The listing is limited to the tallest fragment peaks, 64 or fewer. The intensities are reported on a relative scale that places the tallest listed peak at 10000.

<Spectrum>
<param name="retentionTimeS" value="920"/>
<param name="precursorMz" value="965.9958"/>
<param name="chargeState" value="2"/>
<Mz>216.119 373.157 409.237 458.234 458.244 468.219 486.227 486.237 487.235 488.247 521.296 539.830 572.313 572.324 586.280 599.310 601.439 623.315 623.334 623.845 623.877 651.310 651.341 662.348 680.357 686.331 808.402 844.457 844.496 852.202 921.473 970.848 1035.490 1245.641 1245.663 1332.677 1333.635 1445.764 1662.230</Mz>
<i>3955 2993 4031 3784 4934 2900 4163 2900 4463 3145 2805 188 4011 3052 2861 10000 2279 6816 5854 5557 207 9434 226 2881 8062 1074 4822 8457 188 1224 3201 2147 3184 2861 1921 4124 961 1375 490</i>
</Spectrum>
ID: (cam)-GEELLSPLNLEQAAYAR
Confidence in the match: 0.35
Other candidates: none
Observed mass: 1929.977 Da
Assigned peaks:
| m/z | ion |
|---|---|
| 486.227 | b4 |
| 599.310 | b5 |
| 623.334 | y11++ |
| 686.331 | b6 |
| 808.402 | y7 |
| 844.457 | y15++ |
| 921.473 | y8 |
| 1245.663 | y11 |
| 1332.677 | y12 |
| 1445.764 | y13 |

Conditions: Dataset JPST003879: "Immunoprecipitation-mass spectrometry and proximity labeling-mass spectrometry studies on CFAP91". The sample analysed here came from Mus musculus. The digestion used trypsin.